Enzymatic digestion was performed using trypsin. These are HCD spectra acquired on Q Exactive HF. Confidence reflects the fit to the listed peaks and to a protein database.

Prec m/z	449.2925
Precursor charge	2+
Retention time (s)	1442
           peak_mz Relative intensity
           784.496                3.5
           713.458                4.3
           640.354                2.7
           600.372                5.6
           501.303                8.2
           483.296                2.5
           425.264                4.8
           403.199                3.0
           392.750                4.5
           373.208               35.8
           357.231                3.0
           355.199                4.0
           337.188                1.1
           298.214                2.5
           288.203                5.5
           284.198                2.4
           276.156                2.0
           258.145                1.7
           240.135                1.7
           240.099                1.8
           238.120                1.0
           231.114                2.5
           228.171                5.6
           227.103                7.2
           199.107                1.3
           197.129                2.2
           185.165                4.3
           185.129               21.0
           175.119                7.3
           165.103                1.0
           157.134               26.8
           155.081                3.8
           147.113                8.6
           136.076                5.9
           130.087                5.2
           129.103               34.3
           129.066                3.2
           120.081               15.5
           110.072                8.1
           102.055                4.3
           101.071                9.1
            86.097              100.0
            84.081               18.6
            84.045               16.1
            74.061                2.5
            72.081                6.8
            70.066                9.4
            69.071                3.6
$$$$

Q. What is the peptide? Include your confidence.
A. IALVKPEK
Probability: 0.99
Alternative assignments: n/a

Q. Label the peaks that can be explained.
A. 86.10 is imm(L/I), 373.21 is y3, 129.10 is y1-H2O, 157.13 is a2, 185.13 is b2, 84.08 is imm(K-NH3), 84.05 is imm(E-H2O), 70.07 is imm(P), 147.11 is y1, 501.30 is y4, 227.10 is int PE, 72.08 is imm(V), 228.17 is int VK, 600.37 is y5, 130.09 is y1-NH3, 392.75 is y7 2+, 102.06 is imm(E), 713.46 is y6, 355.20 is y3-H2O, 784.50 is y7, 357.23 is y6 2+, 483.30 is y4-H2O, 298.21 is b3, 284.20 is int ALV, 276.16 is y2, 258.15 is y2-H2O, 199.11 is int PE-CO